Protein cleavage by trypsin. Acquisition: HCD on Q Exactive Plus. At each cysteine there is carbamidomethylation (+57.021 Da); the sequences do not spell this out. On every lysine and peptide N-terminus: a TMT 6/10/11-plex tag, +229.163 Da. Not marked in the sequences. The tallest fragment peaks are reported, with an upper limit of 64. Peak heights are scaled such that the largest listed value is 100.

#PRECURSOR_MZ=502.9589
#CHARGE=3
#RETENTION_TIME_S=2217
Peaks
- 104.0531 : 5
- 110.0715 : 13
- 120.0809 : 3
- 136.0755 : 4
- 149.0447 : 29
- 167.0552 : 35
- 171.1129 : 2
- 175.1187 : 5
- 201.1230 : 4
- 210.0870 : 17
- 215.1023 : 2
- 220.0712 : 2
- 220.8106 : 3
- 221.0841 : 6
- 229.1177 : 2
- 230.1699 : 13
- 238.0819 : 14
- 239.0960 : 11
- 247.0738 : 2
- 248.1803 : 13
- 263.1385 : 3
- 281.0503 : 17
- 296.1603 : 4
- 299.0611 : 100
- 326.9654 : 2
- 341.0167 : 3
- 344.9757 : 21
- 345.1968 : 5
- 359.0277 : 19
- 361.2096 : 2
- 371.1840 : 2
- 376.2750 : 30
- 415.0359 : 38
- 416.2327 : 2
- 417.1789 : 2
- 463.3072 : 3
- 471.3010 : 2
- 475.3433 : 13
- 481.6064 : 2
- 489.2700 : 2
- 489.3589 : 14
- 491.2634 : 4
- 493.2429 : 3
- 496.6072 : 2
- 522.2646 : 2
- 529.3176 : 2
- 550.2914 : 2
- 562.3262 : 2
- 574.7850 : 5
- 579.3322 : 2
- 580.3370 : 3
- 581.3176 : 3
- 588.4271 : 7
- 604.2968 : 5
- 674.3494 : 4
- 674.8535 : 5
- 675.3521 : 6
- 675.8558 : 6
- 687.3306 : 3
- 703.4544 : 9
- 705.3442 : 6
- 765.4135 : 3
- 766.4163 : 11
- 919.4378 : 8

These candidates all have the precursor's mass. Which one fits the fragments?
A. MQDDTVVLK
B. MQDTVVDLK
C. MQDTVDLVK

C fits best.

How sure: almost certain
Peaks accounted for:
376.2750  y1
475.3433  y2
588.4271  y3
703.4544  y4
361.2096  b1
489.2700  b2
604.2968  b3
705.3442  b4
919.4378  b6
687.3306  b4-H2O
104.0531  imm M
230.1699  intact tag